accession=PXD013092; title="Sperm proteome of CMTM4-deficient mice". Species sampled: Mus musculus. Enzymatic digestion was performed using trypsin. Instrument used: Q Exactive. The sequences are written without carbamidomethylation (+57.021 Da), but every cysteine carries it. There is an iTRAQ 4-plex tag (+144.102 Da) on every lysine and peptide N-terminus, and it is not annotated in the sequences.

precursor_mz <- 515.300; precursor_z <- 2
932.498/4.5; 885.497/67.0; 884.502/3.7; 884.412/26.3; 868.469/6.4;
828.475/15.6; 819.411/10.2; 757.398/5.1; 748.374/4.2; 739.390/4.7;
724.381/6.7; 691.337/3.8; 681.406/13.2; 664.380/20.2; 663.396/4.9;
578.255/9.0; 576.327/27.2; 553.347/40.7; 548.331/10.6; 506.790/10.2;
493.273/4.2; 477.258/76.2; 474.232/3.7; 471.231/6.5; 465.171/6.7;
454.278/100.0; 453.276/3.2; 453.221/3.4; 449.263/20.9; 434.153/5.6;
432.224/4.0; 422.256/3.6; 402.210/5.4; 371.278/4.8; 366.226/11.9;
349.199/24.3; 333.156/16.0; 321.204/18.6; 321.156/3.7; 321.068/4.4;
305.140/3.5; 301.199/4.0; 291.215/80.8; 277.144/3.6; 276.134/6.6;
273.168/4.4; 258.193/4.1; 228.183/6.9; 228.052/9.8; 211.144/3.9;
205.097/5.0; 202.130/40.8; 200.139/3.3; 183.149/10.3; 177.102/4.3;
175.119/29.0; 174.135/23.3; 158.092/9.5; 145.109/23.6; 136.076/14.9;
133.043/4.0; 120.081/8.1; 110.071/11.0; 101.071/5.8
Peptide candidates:
1. GAVYGFK, probability 0.45
2. none of these, probability 0.55
Annotated peaks:
291.22: y1 +K
828.48: y6
202.13: b1 +G
273.17: b2 +A
739.39: b6
174.14: a1
506.79: parent-NH3(2+)
120.08: Imm-F
136.08: Imm-Y
145.11: tag ion